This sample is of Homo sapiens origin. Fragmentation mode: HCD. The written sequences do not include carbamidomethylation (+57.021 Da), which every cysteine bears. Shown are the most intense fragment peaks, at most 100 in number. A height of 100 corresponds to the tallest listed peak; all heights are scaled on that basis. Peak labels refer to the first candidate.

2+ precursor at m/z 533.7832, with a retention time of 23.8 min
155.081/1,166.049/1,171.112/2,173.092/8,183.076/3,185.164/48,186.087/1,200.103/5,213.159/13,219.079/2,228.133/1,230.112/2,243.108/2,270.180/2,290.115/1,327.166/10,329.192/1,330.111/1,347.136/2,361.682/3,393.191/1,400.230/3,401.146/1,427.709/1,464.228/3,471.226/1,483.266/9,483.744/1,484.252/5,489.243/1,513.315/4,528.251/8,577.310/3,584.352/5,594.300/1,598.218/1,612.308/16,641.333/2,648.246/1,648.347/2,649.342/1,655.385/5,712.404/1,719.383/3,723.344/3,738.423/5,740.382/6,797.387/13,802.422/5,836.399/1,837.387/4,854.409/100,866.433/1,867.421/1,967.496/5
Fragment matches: 173.09: y2, 230.11: y3, 327.17: y4, 483.27: y5, 612.31: y6, 797.39: y8, 854.41: y9, 427.71: y9²⁺, 967.50: y10, 484.25: y10²⁺, 213.16: b2, 270.18: b3, 155.08: y2-H2O, 594.30: y6-H2O, 723.34: y7-NH3, 361.68: y7-H2O²⁺, 836.40: y9-H2O, 837.39: y9-NH3, 185.16: a2, 171.11: internal LG, 186.09: internal GQ, 228.13: internal LGG, 243.11: internal GGQ, 471.23: internal GQER
Top candidate: VLGGQERPGPG
Assignment confidence: very strong, 99%
Modifications: none | Molecular formula: C45H75N15O15 | Calculated mass: 1065.5567 Da | Error: -4.6 ppm | Intensity explained: 75% | Bond coverage: 8 of 10 | Organism: Homo sapiens